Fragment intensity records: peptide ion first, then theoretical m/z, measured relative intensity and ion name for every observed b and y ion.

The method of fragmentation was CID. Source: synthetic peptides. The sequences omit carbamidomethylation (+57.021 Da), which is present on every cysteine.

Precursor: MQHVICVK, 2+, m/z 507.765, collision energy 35
883.482 Th / 40 (y7)
868.417 Th / 150 (b7)
769.348 Th / 50 (b6)
755.423 Th / 999 (y6)
618.364 Th / 340 (y5)
609.318 Th / 120 (b5)
519.296 Th / 270 (y4)
496.234 Th / 230 (b4)
442.245 Th / 90 (y7²⁺)
434.712 Th / 70 (b7²⁺)
406.212 Th / 150 (y3)
397.165 Th / 200 (b3)
385.178 Th / 40 (b6²⁺)
378.215 Th / 869 (y6²⁺)
260.106 Th / 190 (b2)
246.181 Th / 30 (y2)
147.113 Th / 20 (y1)

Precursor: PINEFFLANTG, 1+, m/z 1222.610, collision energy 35
1147.578 Th / 999 (b10)
1046.531 Th / 539 (b9)
1012.473 Th / 110 (y9)
932.488 Th / 849 (b8)
898.430 Th / 30 (y8)
861.451 Th / 490 (b7)
769.388 Th / 40 (y7)
748.366 Th / 280 (b6)
622.320 Th / 60 (y6)
601.298 Th / 100 (b5)
475.251 Th / 10 (y5)
454.230 Th / 100 (b4)

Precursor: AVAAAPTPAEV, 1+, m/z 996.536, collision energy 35
879.457 Th / 460 (b10)
826.430 Th / 140 (y9)
755.393 Th / 130 (y8)
750.414 Th / 170 (b9)
684.356 Th / 300 (y7)
679.377 Th / 10 (b8)
613.319 Th / 999 (y6)
582.325 Th / 210 (b7)
516.266 Th / 20 (y5)
481.277 Th / 30 (b6)
415.219 Th / 340 (y4)
384.224 Th / 40 (b5)

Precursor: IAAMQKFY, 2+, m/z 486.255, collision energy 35
858.418 Th / 150 (y7)
790.428 Th / 609 (b7)
787.381 Th / 999 (y6)
716.344 Th / 260 (y5)
643.360 Th / 120 (b6)
585.303 Th / 270 (y4)
515.265 Th / 80 (b5)
457.245 Th / 140 (y3)
429.713 Th / 120 (y7²⁺)
395.718 Th / 170 (b7²⁺)
394.194 Th / 170 (y6²⁺)
387.206 Th / 110 (b4)
358.675 Th / 80 (y5²⁺)
329.150 Th / 90 (y2)
322.183 Th / 20 (b6²⁺)
256.166 Th / 160 (b3)
185.128 Th / 390 (b2)
182.081 Th / 300 (y1)

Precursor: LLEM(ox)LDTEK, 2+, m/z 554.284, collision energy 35
994.476 Th / 70 (y8)
961.455 Th / 40 (b8)
881.392 Th / 999 (y7)
832.412 Th / 40 (b7)
752.349 Th / 200 (y6)
731.364 Th / 90 (b6)
616.337 Th / 60 (b5)
605.314 Th / 120 (y5)
503.253 Th / 70 (b4)
497.742 Th / 170 (y8²⁺)
492.230 Th / 160 (y4)
441.200 Th / 200 (y7²⁺)
377.203 Th / 110 (y3)
356.218 Th / 40 (b3)
276.155 Th / 30 (y2)
227.175 Th / 180 (b2)

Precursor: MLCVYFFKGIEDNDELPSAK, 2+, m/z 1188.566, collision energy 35
1974.898 Th / 320 (b16)
1971.970 Th / 20 (y17)
1872.901 Th / 100 (y16)
1861.813 Th / 80 (b15)
1732.771 Th / 170 (b14)
1709.838 Th / 190 (y15)
1617.744 Th / 50 (b13)
1562.770 Th / 330 (y14)
1503.701 Th / 290 (b12)
1415.701 Th / 360 (y13)
1388.674 Th / 150 (b11)
1287.606 Th / 999 (y12)
1259.632 Th / 200 (b10)
1230.585 Th / 120 (y11)
1146.547 Th / 180 (b9)
1123.046 Th / 90 (y19²⁺)
1117.501 Th / 360 (y10)
1115.513 Th / 80 (b19²⁺)
1089.526 Th / 90 (b8)
1079.995 Th / 50 (b18²⁺)
1066.504 Th / 100 (y18²⁺)
1036.479 Th / 70 (b17²⁺)
988.458 Th / 260 (y9)
987.952 Th / 60 (b16²⁺)
986.489 Th / 110 (y17²⁺)
961.431 Th / 200 (b7)
936.954 Th / 100 (y16²⁺)
931.410 Th / 50 (b15²⁺)
873.431 Th / 410 (y8)
866.889 Th / 20 (b14²⁺)
855.423 Th / 40 (y15²⁺)
814.363 Th / 140 (b6)
809.376 Th / 30 (b13²⁺)
781.888 Th / 40 (y14²⁺)
759.388 Th / 140 (y7)
708.354 Th / 100 (y13²⁺)
667.294 Th / 50 (b5)
644.361 Th / 190 (y6)
615.796 Th / 20 (y11²⁺)
559.254 Th / 10 (y10²⁺)
515.319 Th / 120 (y5)
504.231 Th / 40 (b4)
405.162 Th / 80 (b3)
402.235 Th / 320 (y4)

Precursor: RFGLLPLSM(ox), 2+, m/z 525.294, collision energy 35
884.535 Th / 150 (b8)
797.503 Th / 260 (b7)
684.419 Th / 10 (b6)
587.366 Th / 999 (b5)
576.306 Th / 110 (y5)
474.282 Th / 130 (b4)
463.222 Th / 979 (y4)
442.771 Th / 30 (b8²⁺)
366.169 Th / 10 (y3)
253.085 Th / 160 (y2)
166.053 Th / 40 (y1)